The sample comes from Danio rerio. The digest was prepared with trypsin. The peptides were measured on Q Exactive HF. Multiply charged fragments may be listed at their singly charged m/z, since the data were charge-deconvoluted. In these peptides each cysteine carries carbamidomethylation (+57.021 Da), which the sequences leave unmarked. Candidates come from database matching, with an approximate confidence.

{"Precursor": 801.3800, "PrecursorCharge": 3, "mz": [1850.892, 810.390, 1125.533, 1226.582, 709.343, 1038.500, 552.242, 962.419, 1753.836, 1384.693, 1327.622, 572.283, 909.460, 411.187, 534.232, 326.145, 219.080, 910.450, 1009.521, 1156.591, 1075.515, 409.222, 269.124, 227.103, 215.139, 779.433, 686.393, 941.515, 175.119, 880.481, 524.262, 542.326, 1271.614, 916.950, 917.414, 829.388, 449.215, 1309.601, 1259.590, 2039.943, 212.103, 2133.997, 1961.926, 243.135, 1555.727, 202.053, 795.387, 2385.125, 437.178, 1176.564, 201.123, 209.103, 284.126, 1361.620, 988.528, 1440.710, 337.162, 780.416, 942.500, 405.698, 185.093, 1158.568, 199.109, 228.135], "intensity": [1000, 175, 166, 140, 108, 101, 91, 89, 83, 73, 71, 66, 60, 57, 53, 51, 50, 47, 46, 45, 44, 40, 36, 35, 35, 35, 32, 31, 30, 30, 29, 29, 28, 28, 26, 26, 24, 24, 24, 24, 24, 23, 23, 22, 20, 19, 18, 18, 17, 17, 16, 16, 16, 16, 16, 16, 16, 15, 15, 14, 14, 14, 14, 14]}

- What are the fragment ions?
  175.119 y(1), 409.222 y(3), 572.283 y(4), 709.343 y(5), 810.390 y(6), 405.698 y(6)(2+), 909.460 y(7), 1038.500 y(8), 1125.533 y(9), 1226.582 y(10), 1327.622 y(11), 1440.710 y(12), 1555.727 y(13), 1753.836 y(15), 1850.892 y(16), 2133.997 y(19), 212.103 b(3), 269.124 b(4), 326.145 b(5), 552.242 b(7), 962.419 b(11), 1075.515 b(12), 1176.564 b(13), 916.950 y(16)-18(2+), 1961.926 y(17)-18, 534.232 b(7)-18, 829.388 b(10)-18, 1259.590 b(14)-18, 199.109 internal-PT, 201.123 internal-VT, 215.139 internal-LT, 227.103 internal-PE, 284.126 internal-GPE, 411.187 internal-PPTD

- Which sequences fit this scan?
  GPGGGPEPPTDLTTSEVTHYSFR
Conf.: 99%
Also possible: nothing close

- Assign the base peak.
  Identity of m/z 1850.892: y(16) - the last 16 residues (PPTDLTTSEVTHYSFR), charge 1+.